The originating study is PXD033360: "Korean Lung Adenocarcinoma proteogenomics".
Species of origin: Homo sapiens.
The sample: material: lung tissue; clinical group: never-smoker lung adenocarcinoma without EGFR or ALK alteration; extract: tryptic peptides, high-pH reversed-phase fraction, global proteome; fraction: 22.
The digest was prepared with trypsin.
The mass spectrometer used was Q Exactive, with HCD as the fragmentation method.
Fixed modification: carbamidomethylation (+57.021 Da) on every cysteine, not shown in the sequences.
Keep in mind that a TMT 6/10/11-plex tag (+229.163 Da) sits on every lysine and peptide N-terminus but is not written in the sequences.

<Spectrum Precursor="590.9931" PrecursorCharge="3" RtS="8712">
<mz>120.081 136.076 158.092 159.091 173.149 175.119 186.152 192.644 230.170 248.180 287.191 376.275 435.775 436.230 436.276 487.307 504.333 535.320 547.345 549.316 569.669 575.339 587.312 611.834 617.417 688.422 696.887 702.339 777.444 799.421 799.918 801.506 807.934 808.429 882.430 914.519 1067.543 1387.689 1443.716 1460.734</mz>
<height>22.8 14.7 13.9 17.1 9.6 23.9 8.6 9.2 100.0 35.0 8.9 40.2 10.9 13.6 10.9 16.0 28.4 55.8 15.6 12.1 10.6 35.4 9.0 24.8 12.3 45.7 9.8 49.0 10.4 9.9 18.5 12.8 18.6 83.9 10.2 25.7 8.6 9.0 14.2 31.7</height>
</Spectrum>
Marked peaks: y(1) at 175.119; y(4) at 436.230; y(5) at 549.316; y(7)²⁺ at 535.320; b(1) at 287.191; b(3) at 587.312; b(4) at 702.339; b(6)²⁺ at 611.834; b(8)²⁺ at 696.887; y(1)-NH3 at 158.092; F immonium at 120.081; Y immonium at 136.076; W immonium at 159.091; whole tag at 230.170
Interpretation: GWNDYKLGFGR
Conf.: very strong, 99%
Modifications: only the fixed ones; Precursor error: -2.5 ppm; Share of listed intensity explained: 41%; From protein: Microfibril-associated glycoprotein 4 (MFAP4, P55083); Location: 95-105; Order not shown by the fragments: W2-N3, Y5-K6, F9-G10